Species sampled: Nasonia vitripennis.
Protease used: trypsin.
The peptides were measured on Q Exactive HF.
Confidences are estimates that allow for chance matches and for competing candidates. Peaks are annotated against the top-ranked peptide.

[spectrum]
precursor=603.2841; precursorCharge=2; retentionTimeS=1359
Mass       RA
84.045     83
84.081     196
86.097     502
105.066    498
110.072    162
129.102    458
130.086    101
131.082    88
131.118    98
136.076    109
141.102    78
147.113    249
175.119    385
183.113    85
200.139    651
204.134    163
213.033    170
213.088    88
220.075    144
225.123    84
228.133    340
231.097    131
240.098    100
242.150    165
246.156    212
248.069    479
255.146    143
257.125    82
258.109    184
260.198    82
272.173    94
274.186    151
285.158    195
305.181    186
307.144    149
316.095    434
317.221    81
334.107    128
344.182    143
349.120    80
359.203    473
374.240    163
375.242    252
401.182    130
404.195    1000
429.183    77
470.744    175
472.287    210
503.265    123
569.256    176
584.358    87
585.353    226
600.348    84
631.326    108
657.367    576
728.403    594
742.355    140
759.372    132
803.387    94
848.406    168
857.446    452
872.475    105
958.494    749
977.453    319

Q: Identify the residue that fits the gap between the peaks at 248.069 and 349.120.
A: gap=101.051; residue=threonine (T); residue mass=101.048

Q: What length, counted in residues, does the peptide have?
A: It has 11 residues.

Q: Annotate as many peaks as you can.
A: y1 at 175.119 | y3 at 359.203 | y4 at 472.287 | y5 at 600.348 | y6 at 657.367 | y7 at 728.403 | y8 at 857.446 | y9 at 958.494 | b2 at 248.069 | b3 at 349.120 | y9-H2O++ at 470.744 | a2 at 220.075 | internal EAG-H2O at 240.098 | internal AGQ at 257.125 | internal EAG at 258.109 | immonium E-H2O at 84.045 | immonium L/I at 86.097

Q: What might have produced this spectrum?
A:
1. SC(cam)TEAGQLPSR (99%)

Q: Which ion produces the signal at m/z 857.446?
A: Peak m/z 857.446 -> y8: the last 8 residues (EAGQLPSR), charge 1+.

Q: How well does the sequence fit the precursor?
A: Referenced to the computed m/z of 603.2826, the error is +2.5 ppm.